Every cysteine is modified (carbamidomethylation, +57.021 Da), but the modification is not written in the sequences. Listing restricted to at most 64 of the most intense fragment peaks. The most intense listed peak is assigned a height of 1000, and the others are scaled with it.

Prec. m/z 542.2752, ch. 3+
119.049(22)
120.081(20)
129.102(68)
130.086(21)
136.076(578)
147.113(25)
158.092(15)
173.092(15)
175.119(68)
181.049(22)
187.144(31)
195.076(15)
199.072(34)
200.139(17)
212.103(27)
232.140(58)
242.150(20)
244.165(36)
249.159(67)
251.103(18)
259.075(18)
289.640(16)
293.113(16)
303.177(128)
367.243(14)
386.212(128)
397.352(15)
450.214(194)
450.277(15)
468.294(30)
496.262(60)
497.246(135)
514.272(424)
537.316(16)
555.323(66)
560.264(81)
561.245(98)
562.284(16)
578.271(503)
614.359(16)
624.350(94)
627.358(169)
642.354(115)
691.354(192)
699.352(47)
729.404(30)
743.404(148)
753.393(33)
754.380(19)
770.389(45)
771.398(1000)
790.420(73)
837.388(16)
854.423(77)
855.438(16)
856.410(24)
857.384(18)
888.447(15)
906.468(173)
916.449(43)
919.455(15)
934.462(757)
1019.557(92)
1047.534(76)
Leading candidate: RPLTSSEYIQM(ox)AGR, secure, 99%
Mods: oxidation on M11 | Formula: C68H113N21O23S | Precursor error: -0.1 ppm | Share of listed intensity explained: 82% | Backbone bonds with an ion: 11 of 13 | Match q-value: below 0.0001 | Protein match: Helicase C-terminal domain-containing protein (SMACR_04070, A0A8S8ZMF1) | Residues: 177-190 | Observed mass: 1623.804 Da | Order not fixed by the main ion series: R1-L3
Peaks accounted for:
ion	m/z
y1	175.119
y2	232.140
y3	303.177
y4	450.214
y5	578.271
y5^2	289.640
y6	691.354
y7	854.423
b3	367.243
b4	468.294
b5	555.323
b6	642.354
b7	771.398
b8	934.462
y1-NH3	158.092
y4-CH4SO	386.212
y5-CH4SO	514.272
y5-NH3	561.245
y6-CH4SO	627.358
y7-CH4SO	790.420
y7-NH3	837.388
b4-H2O	450.277
b5-H2O	537.316
b6-H2O	624.350
b7-H2O	753.393
b7-NH3	754.380
b8-H2O	916.449
a6	614.359
a7	743.404
a8	906.468
int(IQ)	242.150
int(EY)	293.113
immonium Y	136.076

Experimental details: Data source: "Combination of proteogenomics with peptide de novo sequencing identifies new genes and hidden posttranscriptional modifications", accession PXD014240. The analysed material came from Sordaria macrospora. Digestion was done with trypsin.